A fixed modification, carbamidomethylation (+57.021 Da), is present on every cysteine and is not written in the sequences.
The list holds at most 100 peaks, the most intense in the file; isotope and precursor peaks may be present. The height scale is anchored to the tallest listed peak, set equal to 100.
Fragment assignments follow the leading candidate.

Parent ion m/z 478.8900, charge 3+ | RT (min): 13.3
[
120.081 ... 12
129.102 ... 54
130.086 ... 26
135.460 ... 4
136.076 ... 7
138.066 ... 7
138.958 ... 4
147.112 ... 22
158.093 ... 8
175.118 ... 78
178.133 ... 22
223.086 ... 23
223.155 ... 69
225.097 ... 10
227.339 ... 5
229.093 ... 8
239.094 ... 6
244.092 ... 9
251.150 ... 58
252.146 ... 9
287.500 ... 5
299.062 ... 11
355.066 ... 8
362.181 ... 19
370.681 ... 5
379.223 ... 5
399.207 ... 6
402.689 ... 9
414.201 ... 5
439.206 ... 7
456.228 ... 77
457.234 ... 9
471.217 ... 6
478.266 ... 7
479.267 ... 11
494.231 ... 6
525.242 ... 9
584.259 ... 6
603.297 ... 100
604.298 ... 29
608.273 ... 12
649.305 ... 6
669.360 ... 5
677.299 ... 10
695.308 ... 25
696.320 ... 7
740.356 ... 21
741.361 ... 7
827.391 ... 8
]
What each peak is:
175.12,y1 +R
399.21,y3 +SH
456.23,y4 +G
603.30,y5 +F
740.36,y6 +H
370.68,y6^2+
827.39,y7 +S
414.20,y7^2+
471.22,y8^2+ +N
649.31,y11^2+ +LEN
251.15,b2 +HL
494.23,b4 +EN
608.27,b5 +N
695.31,b6 +S
158.09,y1-NH3
439.21,y4-NH3
584.26,y10-NH3^2+
362.18,b3-H2O
677.30,b6-H2O
223.16,a2
225.10,SH internal
229.09,NN internal
244.09,EN internal
120.08,immonium F
457.23,y4 M+1
604.30,y5 M+1
741.36,y6 M+1
Sequence: HLENNSHFGSHR, 99%
Elemental formula: C60H87N23O19; Mass error: -4.7 ppm; Explained intensity: 70%; Bonds covered: 9 of 11; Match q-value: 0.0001; From protein: ATP-dependent RNA helicase A (Dhx9, O70133); Protein positions: 671-682; Neutral mass: 1433.648 Da

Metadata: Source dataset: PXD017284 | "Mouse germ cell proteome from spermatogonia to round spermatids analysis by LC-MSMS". Species: Mus musculus. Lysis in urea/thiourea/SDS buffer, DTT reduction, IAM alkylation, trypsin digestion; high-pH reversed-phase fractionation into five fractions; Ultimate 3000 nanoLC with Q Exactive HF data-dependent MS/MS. enzyme=trypsin. Acquired on Q Exactive HF with HCD.